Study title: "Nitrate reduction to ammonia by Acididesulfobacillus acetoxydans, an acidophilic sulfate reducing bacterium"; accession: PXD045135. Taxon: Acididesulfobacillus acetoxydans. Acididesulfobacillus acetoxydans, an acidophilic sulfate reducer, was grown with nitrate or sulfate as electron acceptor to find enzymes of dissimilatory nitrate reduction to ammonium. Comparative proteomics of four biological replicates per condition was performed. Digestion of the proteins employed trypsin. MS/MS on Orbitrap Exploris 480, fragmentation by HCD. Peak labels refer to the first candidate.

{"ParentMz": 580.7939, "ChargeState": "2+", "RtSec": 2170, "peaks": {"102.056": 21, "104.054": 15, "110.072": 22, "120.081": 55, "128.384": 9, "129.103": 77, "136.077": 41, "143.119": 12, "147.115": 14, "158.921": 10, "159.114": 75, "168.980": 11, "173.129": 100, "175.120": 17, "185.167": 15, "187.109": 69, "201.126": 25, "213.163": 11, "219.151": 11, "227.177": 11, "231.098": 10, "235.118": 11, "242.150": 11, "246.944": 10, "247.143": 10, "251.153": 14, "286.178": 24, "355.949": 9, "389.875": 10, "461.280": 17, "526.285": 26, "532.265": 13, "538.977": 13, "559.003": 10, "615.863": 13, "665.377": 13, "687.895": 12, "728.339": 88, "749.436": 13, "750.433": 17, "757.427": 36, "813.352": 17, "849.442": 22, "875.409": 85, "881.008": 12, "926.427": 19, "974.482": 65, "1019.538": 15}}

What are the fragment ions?
120.081 immonium F; 159.114 a2; 175.120 y1; 187.109 b2; 286.178 b3; 526.285 y4; 728.339 y6; 875.409 y7; 974.482 y8

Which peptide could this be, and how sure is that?
SVVFSDFFGR [99%]

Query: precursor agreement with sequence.
The deviation from the calculated m/z of 580.7904 is +6.1 ppm.